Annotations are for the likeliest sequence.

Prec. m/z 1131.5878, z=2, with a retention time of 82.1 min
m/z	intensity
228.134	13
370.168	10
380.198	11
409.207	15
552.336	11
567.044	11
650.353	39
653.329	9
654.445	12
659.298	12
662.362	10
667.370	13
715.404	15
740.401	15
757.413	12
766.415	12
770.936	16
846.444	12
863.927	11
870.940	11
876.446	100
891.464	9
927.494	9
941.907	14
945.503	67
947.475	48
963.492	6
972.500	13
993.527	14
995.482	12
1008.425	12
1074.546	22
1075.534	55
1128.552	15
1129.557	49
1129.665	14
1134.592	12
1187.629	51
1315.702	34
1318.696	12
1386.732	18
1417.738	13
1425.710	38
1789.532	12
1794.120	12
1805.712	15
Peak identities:
409.207 y4
650.353 y7
876.446 y9
947.475 y10
1075.534 y11
552.336 b5
715.404 b6
846.444 b7
945.503 b8
1074.546 b9
1187.629 b10
1315.702 b11
1386.732 b12
927.494 b8-H2O
228.134 internal LGG
Best match: LLEPVYMVEIQAPEGALGGIY [near certain, 99%]
Modified residues: none | Calculated monoisotopic mass: 2261.1654 Da | Bonds covered: 10 of 20 | Precursor neutral mass: 2261.161 Da | Cleavage: one end was not made by the enzyme | Order not fixed by the main ion series: L1-V5, P13-E14, G15-L17, G18-Y21

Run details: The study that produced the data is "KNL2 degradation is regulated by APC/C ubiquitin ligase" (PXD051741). The sample is from Arabidopsis thaliana. Sample details: extract: IgG bead affinity purification, in-gel tryptic digest. Digest: trypsin. Acquired on maXis.